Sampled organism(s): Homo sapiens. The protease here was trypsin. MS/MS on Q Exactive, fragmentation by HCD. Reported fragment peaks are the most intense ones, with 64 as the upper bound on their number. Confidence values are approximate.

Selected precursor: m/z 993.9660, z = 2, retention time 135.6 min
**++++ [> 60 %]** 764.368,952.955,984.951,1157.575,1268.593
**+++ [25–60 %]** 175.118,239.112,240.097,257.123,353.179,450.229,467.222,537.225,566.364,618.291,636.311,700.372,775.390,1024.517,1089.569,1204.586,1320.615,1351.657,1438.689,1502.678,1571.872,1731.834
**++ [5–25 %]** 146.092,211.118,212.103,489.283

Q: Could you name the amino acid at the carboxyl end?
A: R, arginine.

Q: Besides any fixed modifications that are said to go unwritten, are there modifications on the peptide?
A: Yes, the peptide carries oxidation on M12.

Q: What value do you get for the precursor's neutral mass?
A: It comes to 1985.917 Da, via (m/z − 1.00728) × 2.

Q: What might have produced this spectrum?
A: QQLDSFDEFIQM(ox)SVQR, probability 99%

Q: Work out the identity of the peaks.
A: 175.118 is y1 | 239.112 is b2-H2O | 240.097 is b2-NH3 | 257.123 is b2 | 353.179 is b3-NH3 | 467.222 is b4-H2O | 489.283 is y4 | 618.291 is y5-H2O | 636.311 is y5 | 700.372 is y6-CH4SO | 764.368 is y6 | 984.951 is prec-H2O^2 | 1024.517 is y8 | 1089.569 is y9-CH4SO | 1204.586 is y10-CH4SO | 1268.593 is y10 | 1351.657 is y11-CH4SO | 1438.689 is y12-CH4SO | 1502.678 is y12

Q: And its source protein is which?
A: DNA-directed RNA polymerase II subunit RPB2 (POLR2B, P30876), residues 42 to 57.

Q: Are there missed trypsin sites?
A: No, none.

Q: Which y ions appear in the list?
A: y1, y4, y5, y6, y8, y10 and y12.